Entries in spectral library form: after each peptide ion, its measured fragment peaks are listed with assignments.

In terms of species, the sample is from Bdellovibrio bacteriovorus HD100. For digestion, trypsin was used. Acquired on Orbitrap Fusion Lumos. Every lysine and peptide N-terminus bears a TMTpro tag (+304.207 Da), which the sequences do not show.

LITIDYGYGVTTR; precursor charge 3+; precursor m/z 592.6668
136.075	85 immonium Y
175.119	18 y1
226.812	19
226.828	45
228.134	9
229.118	9 internal ID
233.180	12
239.095	10
251.103	15
259.140	9 y2-NH3
285.010	20
299.062	19
302.193	17
305.213	27 whole tag
307.714	11
330.166	13 internal TID
355.070	46
376.252	23
377.214	17 y3
387.246	16
388.288	16
415.757	19
418.298	74 b1
442.316	13
451.319	43
475.320	34
476.285	9 y4
531.382	62 b2
533.303	93 y5
538.352	29
546.358	10
588.400	10
603.379	53
614.420	43 b3-H2O
632.430	84 b3
652.394	38
696.364	42 y6
727.503	10 b4-H2O
736.365	7 y7-NH3
745.329	8
745.508	8 b4
753.387	100 y7
765.480	12
773.476	6
807.977	11
808.979	13
830.501	30
838.459	6
860.545	66 b5
865.547	7
916.450	44 y8
1022.638	33
1023.635	58
1027.646	6
1031.476	38 y9
1080.628	11 b7
1674.910	5
Confidence: 99%